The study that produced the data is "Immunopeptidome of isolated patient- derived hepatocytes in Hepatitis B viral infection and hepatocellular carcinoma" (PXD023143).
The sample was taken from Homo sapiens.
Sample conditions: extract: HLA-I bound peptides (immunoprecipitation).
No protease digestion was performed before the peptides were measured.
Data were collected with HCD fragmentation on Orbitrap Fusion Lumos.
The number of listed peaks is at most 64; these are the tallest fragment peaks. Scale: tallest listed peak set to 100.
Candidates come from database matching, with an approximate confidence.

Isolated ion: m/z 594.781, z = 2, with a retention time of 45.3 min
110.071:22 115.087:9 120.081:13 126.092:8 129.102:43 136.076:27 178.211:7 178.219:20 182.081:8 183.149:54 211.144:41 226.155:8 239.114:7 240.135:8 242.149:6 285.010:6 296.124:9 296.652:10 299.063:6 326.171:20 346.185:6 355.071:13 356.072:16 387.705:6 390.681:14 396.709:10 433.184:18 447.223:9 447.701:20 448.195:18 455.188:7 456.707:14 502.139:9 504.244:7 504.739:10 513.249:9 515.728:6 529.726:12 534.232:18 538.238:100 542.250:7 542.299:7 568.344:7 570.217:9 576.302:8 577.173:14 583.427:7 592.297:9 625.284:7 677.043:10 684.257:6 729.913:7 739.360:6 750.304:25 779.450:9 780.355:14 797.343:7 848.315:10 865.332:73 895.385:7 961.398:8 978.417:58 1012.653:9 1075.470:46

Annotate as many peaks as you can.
{"182.081": "y1 +Y", "296.124": "y2 +N", "433.184": "y3 +H", "534.232": "y4 +T", "750.304": "y6 +SE", "865.332": "y7 +D", "978.417": "y8 +L", "1075.470": "y9 +P", "538.238": "y9++", "211.144": "b2 +IP", "447.223": "b8++", "504.244": "b9++ +N", "961.398": "y8-NH3", "529.726": "y9-NH3++", "183.149": "a2", "239.114": "int(TH)", "326.171": "int(PLD)", "455.188": "int(SETH)", "542.250": "int(PLDSE)", "110.071": "imm. H", "136.076": "imm. Y"}

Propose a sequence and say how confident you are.
IPLDSETHNY
Est. probability: 99%

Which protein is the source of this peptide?
Kelch repeat and BTB domain-containing protein 7 (KBTBD7, Q8WVZ9), residues 550 to 559.